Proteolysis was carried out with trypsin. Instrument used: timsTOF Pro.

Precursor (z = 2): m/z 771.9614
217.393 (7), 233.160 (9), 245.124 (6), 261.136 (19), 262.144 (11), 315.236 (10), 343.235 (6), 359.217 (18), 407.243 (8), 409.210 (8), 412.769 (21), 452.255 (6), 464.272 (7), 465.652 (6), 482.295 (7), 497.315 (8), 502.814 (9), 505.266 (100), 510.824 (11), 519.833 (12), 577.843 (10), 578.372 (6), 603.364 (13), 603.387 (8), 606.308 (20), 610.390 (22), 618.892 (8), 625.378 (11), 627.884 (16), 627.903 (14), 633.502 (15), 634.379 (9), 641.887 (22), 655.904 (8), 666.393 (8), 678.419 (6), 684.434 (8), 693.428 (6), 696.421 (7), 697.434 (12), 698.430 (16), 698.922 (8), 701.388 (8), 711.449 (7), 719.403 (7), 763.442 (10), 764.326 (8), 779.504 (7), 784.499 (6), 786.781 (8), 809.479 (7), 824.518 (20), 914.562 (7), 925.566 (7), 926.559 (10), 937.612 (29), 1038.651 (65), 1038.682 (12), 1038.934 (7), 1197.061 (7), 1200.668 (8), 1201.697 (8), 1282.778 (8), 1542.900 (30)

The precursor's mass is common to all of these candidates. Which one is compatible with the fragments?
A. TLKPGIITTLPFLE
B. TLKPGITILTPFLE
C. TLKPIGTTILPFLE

The answer is TLKPGITILTPFLE, option B.

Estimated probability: 99%
Annotated peaks: 505.266 is y4, 1038.651 is b10, 937.612 is b9, 641.887 is b12²⁺, 610.390 is b6, 412.769 is b8²⁺, 606.308 is y5, 824.518 is b8, 698.430 is b13²⁺, 519.833 is b10²⁺, 510.824 is b10-H2O²⁺, 763.442 is parent-NH3²⁺, 315.236 is a3, 1282.778 is b12, 497.315 is b5, 701.388 is y6-H2O, 1200.668 is y11, 482.295 is PGITI internal, 719.403 is y6, 711.449 is b7, 693.428 is b7-H2O, 343.235 is b3